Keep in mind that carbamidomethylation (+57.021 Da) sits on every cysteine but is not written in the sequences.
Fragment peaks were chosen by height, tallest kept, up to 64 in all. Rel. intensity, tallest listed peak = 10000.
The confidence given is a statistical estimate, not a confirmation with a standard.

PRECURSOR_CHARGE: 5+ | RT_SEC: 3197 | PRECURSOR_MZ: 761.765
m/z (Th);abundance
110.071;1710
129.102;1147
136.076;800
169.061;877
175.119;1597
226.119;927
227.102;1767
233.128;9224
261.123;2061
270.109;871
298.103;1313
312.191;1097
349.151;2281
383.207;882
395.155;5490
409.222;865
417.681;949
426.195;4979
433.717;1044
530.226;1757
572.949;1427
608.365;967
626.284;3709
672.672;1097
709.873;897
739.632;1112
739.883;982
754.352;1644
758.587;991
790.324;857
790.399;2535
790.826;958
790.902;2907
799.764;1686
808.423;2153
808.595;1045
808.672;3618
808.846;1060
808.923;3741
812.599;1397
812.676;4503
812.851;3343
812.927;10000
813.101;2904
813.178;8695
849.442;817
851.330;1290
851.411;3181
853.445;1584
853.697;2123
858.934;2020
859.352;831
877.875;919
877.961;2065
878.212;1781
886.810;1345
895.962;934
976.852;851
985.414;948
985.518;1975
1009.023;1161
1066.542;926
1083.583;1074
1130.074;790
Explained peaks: 175.12 y1 | 409.22 y3 | 426.20 y7²⁺ | 169.06 b2 | 298.10 b3 | 395.16 b4 | 417.68 y7-NH3²⁺ | 270.11 a3 | 110.07 imm(H) | 136.08 imm(Y)
Interpretation: [Gln->pyro-Glu]-QGEPYPERPKGPVQQDGELHGFRAPAEPQGCSFR (prob. 60%)
Neutral mass: 3803.789 Da

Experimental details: Species: Homo sapiens. Conditions of this sample: clinical group: histologically normal; time: adult; material: frontal cortex; extract: basic reversed-phase peptide fractionation; method: basic reversed-phase fractionation, LTQ Orbitrap Elite; fraction: 22. The sample was digested using trypsin. Precursor fragmentation: HCD.